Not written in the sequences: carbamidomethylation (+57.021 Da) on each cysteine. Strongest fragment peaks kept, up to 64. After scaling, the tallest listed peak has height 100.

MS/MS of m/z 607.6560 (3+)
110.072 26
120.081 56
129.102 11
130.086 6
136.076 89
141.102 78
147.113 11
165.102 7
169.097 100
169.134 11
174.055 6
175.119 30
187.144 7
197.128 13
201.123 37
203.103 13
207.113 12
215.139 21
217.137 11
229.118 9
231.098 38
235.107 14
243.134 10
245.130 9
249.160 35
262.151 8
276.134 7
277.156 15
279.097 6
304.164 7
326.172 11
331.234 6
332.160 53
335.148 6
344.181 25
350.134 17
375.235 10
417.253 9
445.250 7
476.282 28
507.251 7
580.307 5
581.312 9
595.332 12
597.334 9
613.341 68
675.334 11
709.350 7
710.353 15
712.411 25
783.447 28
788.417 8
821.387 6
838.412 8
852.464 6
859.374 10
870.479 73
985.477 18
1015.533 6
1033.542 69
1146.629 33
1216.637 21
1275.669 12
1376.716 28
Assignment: PAYITELYSAVHTISR (99%)
Modifications: none
Formula: C83H129N21O25
Calculated mass: 1819.9468 Da
Precursor error: -0.4 ppm
Explained intensity: 77%
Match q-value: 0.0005
Protein: Uncharacterized protein LOC118276642 (LOC118276642, A0A9R0DYB3)
Taxon: Spodoptera frugiperda
Neutral mass: 1819.946 Da
Ion assignments:
mz,ion
110.072,H immonium
136.076,Y immonium
141.102,a2
169.097,b2
175.119,y1
187.144,internal IT-CO
197.128,internal IT-H2O
201.123,internal IS
203.103,internal TE-CO
207.113,internal AY-CO
215.139,internal IT
231.098,internal TE
235.107,internal AY
243.134,internal EL
249.160,internal YI-CO
262.151,y2
277.156,internal YI
304.164,a3
326.172,internal ITE-H2O
332.160,b3
344.181,internal ITE
375.235,y3
476.282,y4
595.332,y5-H2O
613.341,y5
675.334,b6
712.411,y6
783.447,y7
788.417,b7
852.464,y8-H2O
870.479,y8
1015.533,y9-H2O
1033.542,y9
1146.629,y10
1275.669,y11
1376.716,y12

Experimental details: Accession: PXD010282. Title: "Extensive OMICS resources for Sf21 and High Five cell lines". The study covers Spodoptera frugiperda and Trichoplusia ni. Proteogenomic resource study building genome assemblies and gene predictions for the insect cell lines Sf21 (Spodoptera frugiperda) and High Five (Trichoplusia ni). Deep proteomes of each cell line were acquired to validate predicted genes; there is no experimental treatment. Conditions of this sample: strain: Sf21; material: cells; extract: tryptic peptides, high pH reversed-phase prefractionated; method: MaxQuant Andromeda peak list, HCD FTMS. The digest was prepared with trypsin. Charge deconvolution was applied to those fragments whose charge was readable.